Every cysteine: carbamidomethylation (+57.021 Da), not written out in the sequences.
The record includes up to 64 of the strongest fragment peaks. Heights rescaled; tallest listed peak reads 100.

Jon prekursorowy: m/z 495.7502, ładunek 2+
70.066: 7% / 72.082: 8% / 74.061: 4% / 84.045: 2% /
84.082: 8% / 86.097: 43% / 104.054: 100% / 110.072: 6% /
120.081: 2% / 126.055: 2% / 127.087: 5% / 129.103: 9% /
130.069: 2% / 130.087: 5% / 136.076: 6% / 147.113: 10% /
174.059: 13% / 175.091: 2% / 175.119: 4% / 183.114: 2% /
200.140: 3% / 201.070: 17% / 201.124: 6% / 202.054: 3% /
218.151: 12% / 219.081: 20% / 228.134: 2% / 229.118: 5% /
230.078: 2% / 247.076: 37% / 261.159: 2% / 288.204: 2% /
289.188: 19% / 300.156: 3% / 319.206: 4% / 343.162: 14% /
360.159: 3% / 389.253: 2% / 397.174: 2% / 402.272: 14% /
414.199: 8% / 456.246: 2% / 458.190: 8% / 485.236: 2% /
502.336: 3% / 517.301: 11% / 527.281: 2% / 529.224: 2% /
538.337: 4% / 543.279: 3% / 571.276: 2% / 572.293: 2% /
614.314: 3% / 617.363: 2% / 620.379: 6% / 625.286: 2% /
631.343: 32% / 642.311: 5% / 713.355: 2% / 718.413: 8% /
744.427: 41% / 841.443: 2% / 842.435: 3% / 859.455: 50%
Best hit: MDLNDLAAK (high)
Intensity explained: 77%
Bonds covered: 8 of 8
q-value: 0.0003
Protein: Aspartate aminotransferase family protein (HWQ14_12710, A0A7H8UEV8)
Protein positions: 221-229
Organism: Enterobacter cloacae
Labelled peaks:
70.066: 7% <n/a> / 72.082: 8% <n/a> / 74.061: 4% <n/a> / 84.045: 2% <n/a> /
84.082: 8% <imm K-NH3> / 86.097: 43% <imm L/I> / 104.054: 100% <imm M> / 110.072: 6% <n/a> /
120.081: 2% <n/a> / 126.055: 2% <n/a> / 127.087: 5% <n/a> / 129.103: 9% <y1-H2O> /
130.069: 2% <n/a> / 130.087: 5% <y1-NH3> / 136.076: 6% <n/a> / 147.113: 10% <y1> /
174.059: 13% <n/a> / 175.091: 2% <n/a> / 175.119: 4% <n/a> / 183.114: 2% <n/a> /
200.140: 3% <y2-H2O> / 201.070: 17% <n/a> / 201.124: 6% <y2-NH3> / 202.054: 3% <n/a> /
218.151: 12% <y2> / 219.081: 20% <a2> / 228.134: 2% <int LN> / 229.118: 5% <int DL> /
230.078: 2% <int ND> / 247.076: 37% <b2> / 261.159: 2% <n/a> / 288.204: 2% <n/a> /
289.188: 19% <y3> / 300.156: 3% <int DLA> / 319.206: 4% <n/a> / 343.162: 14% <int DLN> /
360.159: 3% <b3> / 389.253: 2% <n/a> / 397.174: 2% <n/a> / 402.272: 14% <y4> /
414.199: 8% <int NDLA> / 456.246: 2% <int LNDL> / 458.190: 8% <int DLND> / 485.236: 2% <n/a> /
502.336: 3% <n/a> / 517.301: 11% <y5> / 527.281: 2% <n/a> / 529.224: 2% <n/a> /
538.337: 4% <n/a> / 543.279: 3% <n/a> / 571.276: 2% <n/a> / 572.293: 2% <n/a> /
614.314: 3% <y6-NH3> / 617.363: 2% <n/a> / 620.379: 6% <n/a> / 625.286: 2% <n/a> /
631.343: 32% <y6> / 642.311: 5% <n/a> / 713.355: 2% <n/a> / 718.413: 8% <n/a> /
744.427: 41% <y7> / 841.443: 2% <y8-H2O> / 842.435: 3% <y8-NH3> / 859.455: 50% <y8>

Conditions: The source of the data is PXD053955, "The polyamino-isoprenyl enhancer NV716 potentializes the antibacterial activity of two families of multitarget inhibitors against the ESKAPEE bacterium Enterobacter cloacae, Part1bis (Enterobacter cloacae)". Biological source: Enterobacter cloacae. Recorded for this sample: strain: ATCC 23355; material: cell lysate; extract: streptavidin enrichment of click-labelled proteins. Proteolysis: trypsin. What were the spectra measured on? Q Exactive Plus. The peak lists were processed by MaxQuant, which moves fragments of known charge to their 1+ m/z.